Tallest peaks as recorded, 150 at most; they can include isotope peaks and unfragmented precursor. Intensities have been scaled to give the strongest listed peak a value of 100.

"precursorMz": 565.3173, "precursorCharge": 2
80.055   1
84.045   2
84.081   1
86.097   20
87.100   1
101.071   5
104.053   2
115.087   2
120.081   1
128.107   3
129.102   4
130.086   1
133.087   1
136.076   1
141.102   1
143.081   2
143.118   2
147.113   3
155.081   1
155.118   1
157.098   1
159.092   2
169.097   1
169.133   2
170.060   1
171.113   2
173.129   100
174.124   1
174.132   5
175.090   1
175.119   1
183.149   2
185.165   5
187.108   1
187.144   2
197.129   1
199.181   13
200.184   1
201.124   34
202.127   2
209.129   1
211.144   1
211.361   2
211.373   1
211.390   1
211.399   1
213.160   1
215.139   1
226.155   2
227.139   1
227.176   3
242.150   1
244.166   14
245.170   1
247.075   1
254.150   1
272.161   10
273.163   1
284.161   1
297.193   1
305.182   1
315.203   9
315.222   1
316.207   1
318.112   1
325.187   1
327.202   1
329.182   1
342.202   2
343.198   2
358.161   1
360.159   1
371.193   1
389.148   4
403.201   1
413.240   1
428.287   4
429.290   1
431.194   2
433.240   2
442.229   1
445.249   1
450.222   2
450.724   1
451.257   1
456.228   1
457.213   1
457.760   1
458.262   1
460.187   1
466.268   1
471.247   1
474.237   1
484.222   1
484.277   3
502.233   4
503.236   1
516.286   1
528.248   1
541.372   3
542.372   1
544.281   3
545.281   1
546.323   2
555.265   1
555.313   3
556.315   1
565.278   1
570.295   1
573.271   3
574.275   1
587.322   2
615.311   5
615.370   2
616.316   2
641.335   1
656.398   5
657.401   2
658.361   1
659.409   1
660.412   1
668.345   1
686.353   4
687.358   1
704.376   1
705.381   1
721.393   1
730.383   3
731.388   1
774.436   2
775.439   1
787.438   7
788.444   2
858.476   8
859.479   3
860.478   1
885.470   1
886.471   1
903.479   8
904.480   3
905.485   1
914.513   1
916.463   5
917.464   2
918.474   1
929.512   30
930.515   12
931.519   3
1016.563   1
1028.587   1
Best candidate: TVAAMDILAPK
Chance of being right: 99%
Lower-ranked matches: none
PTMs: none | Backbone bonds with an ion: 10 of 10 | Organism: Synechocystis sp. | Order not shown by the fragments: none
Identified fragments:
84.081 imm K-NH3
86.097 imm L/I
87.100 imm L/I+i
104.053 imm M
115.087 int AA-CO
129.102 y1-H2O
130.086 y1-NH3
141.102 int AP-CO
143.081 int AA
143.118 int VA-CO
147.113 y1
169.097 int AP
171.113 int VA
173.129 a2
174.132 a2+i
199.181 int IL-CO
200.184 int IL-CO+i
201.124 b2
202.127 b2+i
226.155 y2-H2O
227.139 y2-NH3
227.176 int IL
242.150 int VAA
244.166 y2
245.170 y2+i
247.075 int MD
254.150 b3-H2O
272.161 b3
273.163 b3+i
297.193 y3-H2O
315.203 y3
316.207 y3+i
318.112 int AMD
325.187 b4-H2O
342.202 int DIL
343.198 b4
360.159 int MDI
389.148 int AAMD
413.240 int DILA
428.287 y4
429.290 y4+i
431.194 int AMDI
456.228 b5-H2O
474.237 b5
541.372 y5
542.372 y5+i
656.398 y6
657.401 y6+i
787.438 y7
788.444 y7+i
858.476 y8
859.479 y8+i
860.478 y8+2i
929.512 y9
930.515 y9+i
931.519 y9+2i
1028.587 y10

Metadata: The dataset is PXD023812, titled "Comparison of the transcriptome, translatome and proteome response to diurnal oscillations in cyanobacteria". The sample under study is from Synechocystis sp. PCC 6803 substr. GT-I. Conditions of this sample: strain: PCC 6803 substrain GT-I; material: cells; medium: BG-11; setting: turbidostat photobioreactor, artificial day-night light regime, 7% CO2. Enzyme used for proteolysis: trypsin. Mass spectrometer: Q Exactive HF. Fragmentation method: HCD.